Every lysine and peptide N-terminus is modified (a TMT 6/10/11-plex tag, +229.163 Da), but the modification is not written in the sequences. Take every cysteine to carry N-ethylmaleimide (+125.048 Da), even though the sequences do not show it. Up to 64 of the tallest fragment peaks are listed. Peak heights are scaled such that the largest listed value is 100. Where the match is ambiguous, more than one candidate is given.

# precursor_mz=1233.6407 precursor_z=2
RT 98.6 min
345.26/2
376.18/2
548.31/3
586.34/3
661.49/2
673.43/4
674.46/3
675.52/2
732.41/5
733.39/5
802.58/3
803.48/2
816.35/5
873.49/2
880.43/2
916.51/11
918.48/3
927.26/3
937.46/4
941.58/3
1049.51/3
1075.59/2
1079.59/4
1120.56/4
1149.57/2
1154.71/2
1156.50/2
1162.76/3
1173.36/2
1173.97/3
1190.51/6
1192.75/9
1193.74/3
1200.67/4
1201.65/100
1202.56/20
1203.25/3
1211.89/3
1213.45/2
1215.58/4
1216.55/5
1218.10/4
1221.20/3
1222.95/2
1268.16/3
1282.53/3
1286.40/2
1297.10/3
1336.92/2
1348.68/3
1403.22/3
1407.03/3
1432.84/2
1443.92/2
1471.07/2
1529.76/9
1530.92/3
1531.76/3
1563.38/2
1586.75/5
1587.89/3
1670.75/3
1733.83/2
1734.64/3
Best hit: N[Deamidated]GIAFM[Oxidation]GPPSQAMWALGDK
Probability correct: 95%
PTMs: deamidation on N1 and oxidation on M6; Chemical formula: C105[13C]8H174N24[15N]2O31S2; Error: +7.3 ppm; Source protein: Acetyl-CoA carboxylase 1 (Acaca, Q5SWU9); Location: 224-242
Annotation: {"y1 +K": 376.18, "y3 +GD": 548.31, "y4 +L": 661.49, "y5 +A": 732.41, "y6 +W": 918.48, "y7 +M": 1049.51, "y8 +A": 1120.56, "y11 +PSQ": 1432.84, "y12 +P": 1529.76, "y13 +G": 1586.75, "y14 +M[Oxidation]": 1733.83, "b1 +N[Deamidated]": 345.26, "b4 +GIA": 586.34, "b5 +F": 733.39, "b6 +M[Oxidation]": 880.43, "b7 +G": 937.46, "b14": 1734.64, "b10-H2O": 1200.67, "b10-NH3": 1201.65, "b10-NH3 iso1": 1202.56, "y12 iso1": 1530.92, "y13 iso1": 1587.89}

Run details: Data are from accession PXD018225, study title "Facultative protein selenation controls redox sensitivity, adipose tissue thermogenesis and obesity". Sample from Mus musculus. Proteolysis: trypsin. Spectra were recorded on LTQ Orbitrap Velos using CID fragmentation. Expect fragment mass errors of up to 0.5 m/z.